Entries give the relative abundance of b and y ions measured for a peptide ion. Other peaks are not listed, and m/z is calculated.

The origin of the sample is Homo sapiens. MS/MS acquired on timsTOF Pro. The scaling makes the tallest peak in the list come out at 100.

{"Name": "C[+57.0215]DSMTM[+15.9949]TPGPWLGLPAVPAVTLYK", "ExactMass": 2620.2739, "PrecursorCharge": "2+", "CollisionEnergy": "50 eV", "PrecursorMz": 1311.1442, "mz": [524.308, 595.185, 623.376, 791.466, 890.535, 1058.625, 1094.395, 1228.730, 1393.558, 1563.664], "abundance": [69, 79, 41, 100, 66, 89, 57, 61, 98, 58], "annotation": ["y(4)", "b(5)", "y(5)", "y(7)", "y(8)", "y(10)", "b(10)", "y(12)", "b(12)", "b(14)"]}

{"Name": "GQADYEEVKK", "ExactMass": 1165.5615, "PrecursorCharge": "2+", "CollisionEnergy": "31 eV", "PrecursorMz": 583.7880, "mz": [374.276, 503.319, 632.361, 795.425, 910.452, 981.489], "abundance": [64, 68, 21, 89, 35, 100], "annotation": ["y(3)", "y(4)", "y(5)", "y(6)", "y(7)", "y(8)"]}

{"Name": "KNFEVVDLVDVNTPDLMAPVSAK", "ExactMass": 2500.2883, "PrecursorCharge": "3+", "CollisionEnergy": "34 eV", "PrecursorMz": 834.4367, "mz": [243.145, 501.303, 514.776, 519.256, 565.300, 572.340, 618.325, 703.381, 717.393, 737.383, 816.465, 832.420, 835.445, 931.492, 945.504, 1001.004, 1028.544, 1044.572, 1159.599, 1243.635, 1372.711, 1457.730, 1473.758], "abundance": [53, 56, 93, 74, 90, 65, 73, 18, 87, 100, 30, 55, 54, 7, 47, 58, 63, 39, 84, 47, 36, 70, 41], "annotation": ["b(2)", "y(5)", "y(10)++", "b(4)", "y(11)++", "y(6)", "b(5)", "y(7)", "b(6)", "b(13)++", "y(8)", "b(7)", "y(16)++", "y(9)", "b(8)", "b(18)++", "y(10)", "b(9)", "b(10)", "y(12)", "b(12)", "y(14)", "b(13)"]}

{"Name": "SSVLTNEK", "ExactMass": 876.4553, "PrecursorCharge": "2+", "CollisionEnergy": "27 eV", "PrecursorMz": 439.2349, "mz": [390.198, 491.246, 604.330, 703.398, 790.430], "abundance": [81, 100, 90, 73, 43], "annotation": ["y(3)", "y(4)", "y(5)", "y(6)", "y(7)"]}

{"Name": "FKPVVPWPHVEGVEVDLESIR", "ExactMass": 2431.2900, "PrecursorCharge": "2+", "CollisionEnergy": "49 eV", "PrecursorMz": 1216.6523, "mz": [571.360, 617.362, 831.457, 854.492, 1059.568, 1116.589, 1245.632, 1601.848], "abundance": [100, 97, 83, 49, 50, 33, 69, 16], "annotation": ["b(5)", "y(5)", "y(7)", "b(7)", "y(9)", "y(10)", "y(11)", "b(14)"]}

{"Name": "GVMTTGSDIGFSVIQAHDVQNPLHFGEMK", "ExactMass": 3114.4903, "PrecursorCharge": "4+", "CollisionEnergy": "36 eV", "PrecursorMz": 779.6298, "mz": [407.196, 611.286, 707.843, 748.345, 776.372, 811.891, 861.429, 875.920, 932.462, 958.465, 958.482, 1025.512, 1127.557, 1128.042, 1184.099, 1184.584, 1241.613, 1299.651, 1326.647], "abundance": [57, 56, 99, 33, 63, 68, 77, 93, 7, 27, 69, 45, 100, 81, 65, 58, 52, 33, 45], "annotation": ["y(3)", "y(5)", "y(12)++", "y(6)", "y(13)++", "y(14)++", "y(7)", "y(15)++", "y(16)++", "b(19)++", "y(8)", "y(18)++", "y(20)++", "b(22)++", "y(21)++", "b(23)++", "y(22)++", "y(11)", "b(25)++"]}

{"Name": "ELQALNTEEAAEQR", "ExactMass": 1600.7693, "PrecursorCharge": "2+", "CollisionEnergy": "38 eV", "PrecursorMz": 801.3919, "mz": [371.193, 432.220, 442.230, 503.257, 555.314, 574.294, 669.357, 703.337, 832.380, 933.427, 1047.470, 1160.554, 1231.591, 1359.650], "abundance": [27, 29, 100, 36, 23, 33, 36, 21, 47, 30, 30, 18, 39, 4], "annotation": ["b(3)", "y(3)", "b(4)", "y(4)", "b(5)", "y(5)", "b(6)", "y(6)", "y(7)", "y(8)", "y(9)", "y(10)", "y(11)", "y(12)"]}

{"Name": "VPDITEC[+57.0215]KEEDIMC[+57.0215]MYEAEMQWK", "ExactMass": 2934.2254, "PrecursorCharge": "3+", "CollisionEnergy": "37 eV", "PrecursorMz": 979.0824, "mz": [592.291, 715.329, 721.334, 792.371, 921.413, 943.455, 1072.438, 1084.477, 1215.517, 1256.004], "abundance": [91, 100, 84, 37, 58, 59, 43, 56, 28, 61], "annotation": ["y(4)", "b(12)++", "y(5)", "y(6)", "y(7)", "b(8)", "b(17)++", "y(8)", "y(9)", "y(19)++"]}

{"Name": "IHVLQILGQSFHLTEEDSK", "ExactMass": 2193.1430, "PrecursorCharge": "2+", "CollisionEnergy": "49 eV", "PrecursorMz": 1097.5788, "mz": [350.219, 463.303, 591.361, 607.257, 704.445, 708.305, 874.551, 958.448, 1089.641, 1105.516, 1192.548, 1377.628, 1486.853, 1490.712, 1587.901], "abundance": [82, 87, 62, 60, 46, 100, 86, 45, 99, 67, 52, 65, 39, 72, 36], "annotation": ["b(3)", "b(4)", "b(5)", "y(5)", "b(6)", "y(6)", "b(8)", "y(8)", "b(10)", "y(9)", "y(10)", "y(12)", "b(13)", "y(13)", "b(14)"]}

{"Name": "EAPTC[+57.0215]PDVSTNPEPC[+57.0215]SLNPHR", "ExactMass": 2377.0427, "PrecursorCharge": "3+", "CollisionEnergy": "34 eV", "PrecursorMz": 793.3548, "mz": [298.140, 312.178, 362.198, 399.187, 409.231, 490.740, 523.274, 559.218, 603.788, 636.358, 660.809, 711.333, 723.390, 754.849, 771.298, 861.897, 870.366, 883.420, 910.423, 957.398, 980.473, 990.439, 1040.962, 1058.446, 1089.489, 1109.516, 1172.489, 1206.568, 1320.611, 1398.584, 1421.659, 1508.691], "abundance": [12, 19, 38, 21, 49, 67, 26, 35, 54, 65, 26, 22, 51, 32, 11, 33, 39, 27, 75, 13, 100, 17, 14, 26, 51, 29, 13, 28, 14, 30, 19, 14], "annotation": ["b(3)", "y(2)", "y(6)++", "b(4)", "y(3)", "y(8)++", "y(4)", "b(5)", "y(10)++", "y(5)", "y(11)++", "y(12)++", "y(6)", "y(13)++", "b(7)", "y(15)++", "b(8)", "y(7)", "y(16)++", "b(9)", "y(8)", "y(17)++", "y(18)++", "b(10)", "y(19)++", "y(9)", "b(11)", "y(10)", "y(11)", "b(13)", "y(12)", "y(13)"]}

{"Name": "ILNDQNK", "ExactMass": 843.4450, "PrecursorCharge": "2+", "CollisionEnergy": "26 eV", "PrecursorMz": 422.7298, "mz": [261.156, 389.214, 504.241, 618.284, 731.368], "abundance": [44, 80, 55, 48, 100], "annotation": ["y(2)", "y(3)", "y(4)", "y(5)", "y(6)"]}

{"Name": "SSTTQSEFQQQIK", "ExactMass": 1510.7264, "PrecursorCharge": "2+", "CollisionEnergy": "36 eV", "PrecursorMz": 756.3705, "mz": [260.197, 377.167, 516.314, 644.373, 791.441, 920.484, 996.427, 1007.516, 1135.574], "abundance": [78, 46, 100, 49, 77, 50, 94, 39, 8], "annotation": ["y(2)", "b(4)", "y(4)", "y(5)", "y(6)", "y(7)", "b(9)", "y(8)", "y(9)"]}

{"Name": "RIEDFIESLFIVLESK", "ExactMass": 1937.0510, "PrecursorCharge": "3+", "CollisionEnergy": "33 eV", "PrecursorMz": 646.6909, "mz": [476.271, 514.262, 575.340, 661.330, 688.424, 774.414, 835.492, 903.457, 948.576, 990.489, 1103.573, 1164.651, 1250.642], "abundance": [83, 72, 83, 25, 100, 83, 55, 54, 58, 37, 43, 61, 61], "annotation": ["y(4)", "b(4)", "y(5)", "b(5)", "y(6)", "b(6)", "y(7)", "b(7)", "y(8)", "b(8)", "b(9)", "y(10)", "b(10)"]}

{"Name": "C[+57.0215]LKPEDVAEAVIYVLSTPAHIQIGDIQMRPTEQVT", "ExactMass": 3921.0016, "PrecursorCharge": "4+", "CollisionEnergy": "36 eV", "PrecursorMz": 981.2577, "mz": [402.217, 557.266, 606.800, 663.342, 674.336, 743.339, 744.380, 744.874, 794.408, 830.437, 850.950, 944.990, 961.477, 1017.526, 1042.487, 1089.536, 1111.565, 1113.525, 1168.107, 1212.593, 1217.642, 1218.136, 1325.677, 1505.289], "abundance": [48, 67, 53, 83, 63, 100, 55, 40, 55, 31, 52, 49, 45, 68, 45, 48, 42, 70, 29, 52, 40, 57, 52, 58], "annotation": ["b(3)", "b(10)++", "b(11)++", "b(12)++", "y(6)", "b(6)", "y(13)++", "b(13)++", "b(14)++", "y(7)", "b(15)++", "b(17)++", "y(8)", "y(18)++", "b(9)", "y(9)", "y(20)++", "b(10)", "y(21)++", "b(11)", "y(22)++", "b(22)++", "b(12)", "y(27)++"]}